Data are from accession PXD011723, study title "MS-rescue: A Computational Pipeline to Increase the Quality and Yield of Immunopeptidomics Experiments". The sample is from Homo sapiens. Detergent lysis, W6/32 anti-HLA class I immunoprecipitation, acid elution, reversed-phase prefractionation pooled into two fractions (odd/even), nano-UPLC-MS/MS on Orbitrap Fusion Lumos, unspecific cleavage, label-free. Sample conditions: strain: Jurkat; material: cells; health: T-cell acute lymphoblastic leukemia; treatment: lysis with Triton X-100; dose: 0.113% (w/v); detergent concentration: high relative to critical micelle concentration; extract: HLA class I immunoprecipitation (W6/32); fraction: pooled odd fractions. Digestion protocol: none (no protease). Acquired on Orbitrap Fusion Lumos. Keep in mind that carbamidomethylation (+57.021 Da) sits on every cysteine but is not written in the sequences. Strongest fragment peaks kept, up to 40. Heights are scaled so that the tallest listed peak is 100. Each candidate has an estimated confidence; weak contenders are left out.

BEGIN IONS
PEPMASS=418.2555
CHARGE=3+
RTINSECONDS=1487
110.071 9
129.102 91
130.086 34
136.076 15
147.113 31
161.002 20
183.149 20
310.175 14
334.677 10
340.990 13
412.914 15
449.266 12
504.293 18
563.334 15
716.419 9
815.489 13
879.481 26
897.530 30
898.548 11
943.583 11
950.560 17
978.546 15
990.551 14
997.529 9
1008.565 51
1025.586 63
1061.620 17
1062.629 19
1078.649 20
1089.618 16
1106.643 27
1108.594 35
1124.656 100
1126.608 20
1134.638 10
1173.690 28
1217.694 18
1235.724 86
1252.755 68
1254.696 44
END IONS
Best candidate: KVQGKRFVYK
Reliability: 0.99
Mods: none
Molecular formula: C59H97N17O13
Precursor error: -0.4 ppm
Bonds covered: 5 of 9
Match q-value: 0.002
From protein: GA-binding protein alpha chain (GABPA, Q06546)
Neutral mass: 1251.745 Da
Peak annotations: 1124.66 [y9] | 129.10 [y1-H2O] | 1252.76 [p] | 1025.59 [y8] | 1008.57 [y8-NH3] | 130.09 [y1-NH3] | 147.11 [y1] | 897.53 [y7] | 1106.64 [b9] | 1078.65 [a9] | 1089.62 [b9-NH3] | 136.08 [Y immonium] | 310.18 [y2] | 449.27 [y7++] | 943.58 [b8]